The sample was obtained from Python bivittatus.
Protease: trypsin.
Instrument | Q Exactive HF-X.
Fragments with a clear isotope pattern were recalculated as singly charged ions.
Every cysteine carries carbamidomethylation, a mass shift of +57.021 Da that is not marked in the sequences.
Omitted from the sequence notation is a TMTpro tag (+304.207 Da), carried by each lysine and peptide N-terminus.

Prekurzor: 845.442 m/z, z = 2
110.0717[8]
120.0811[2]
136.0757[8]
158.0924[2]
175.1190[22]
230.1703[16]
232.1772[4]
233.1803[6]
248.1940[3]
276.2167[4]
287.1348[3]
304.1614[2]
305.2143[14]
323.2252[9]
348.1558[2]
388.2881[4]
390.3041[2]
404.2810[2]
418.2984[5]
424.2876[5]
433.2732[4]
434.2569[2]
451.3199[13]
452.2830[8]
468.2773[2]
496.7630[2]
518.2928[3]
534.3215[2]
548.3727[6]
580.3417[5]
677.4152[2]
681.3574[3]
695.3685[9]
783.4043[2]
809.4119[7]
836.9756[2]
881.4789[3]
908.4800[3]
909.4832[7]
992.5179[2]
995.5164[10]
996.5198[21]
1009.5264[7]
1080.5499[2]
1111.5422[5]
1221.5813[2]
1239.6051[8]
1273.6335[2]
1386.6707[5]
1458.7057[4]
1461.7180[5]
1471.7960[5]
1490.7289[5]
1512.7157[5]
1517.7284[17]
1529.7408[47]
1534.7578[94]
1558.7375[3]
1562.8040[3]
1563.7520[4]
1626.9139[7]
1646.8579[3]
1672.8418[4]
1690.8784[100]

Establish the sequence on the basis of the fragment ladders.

Neutral precursor mass: 1688.869 Da, from m/z 845.442 at charge 2+.

y ions, from the C-terminus, starting at water plus a proton (19.018):
y1 175.1190: +156.1012 = R
y2 304.1614: +129.0424 = E
y4 518.2928: +214.1314 = a gap consistent with L/I + T
y5 681.3574: +163.0646 = Y
y7 881.4789: +200.1215 = a gap consistent with L/I + S, or T + V
y8 995.5164: +114.0375 = N
The last y ion falls 694.36 short of MH+, which corresponds to an unread stretch

b series, reading in from the N-terminus, initial value a proton (1.007):
b1 452.2830: +451.2757 = F with the terminal +304.21
b2 580.3417: +128.0587 = Q
b3 695.3685: +115.0268 = D
b4 809.4119: +114.0434 = N
b5 908.4800: +99.0681 = V
b6 1009.5264: +101.0464 = T
b8 1273.6335: +264.1071 = a gap consistent with T + Y
The whole peptide (MH+ - H2O) lies 398.23 above the last b ion, matching an unread stretch

Between the cleavages of b 1273.6335 and y 518.2928, by the precursor mass: 101.04 = T
Between the cleavages of b 1273.6335 and y 304.1614, by the precursor mass: 113.09 = L/I

The spectrum is assigned to FQDNVTYTIER, calculated mass 1688.869 Da. The steps do not tell L from I, so the letters chosen there are not shown by the ladders.

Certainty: 0.99
Explained peaks: y1 = 175.1190, intact tag = 305.2143, y8 = 995.5164, b3 = 695.3685, b1 = 452.2830, immonium Y = 136.0757, b6 = 1009.5264, b4 = 809.4119, a1 = 424.2876, b2 = 580.3417, y7 = 881.4789, b5 = 908.4800, y5 = 681.3574, y2-NH3 = 287.1348, y4 = 518.2928, y1-NH3 = 158.0924, immonium F = 120.0811, b8 = 1273.6335, y2 = 304.1614, y10-NH3 = 1221.5813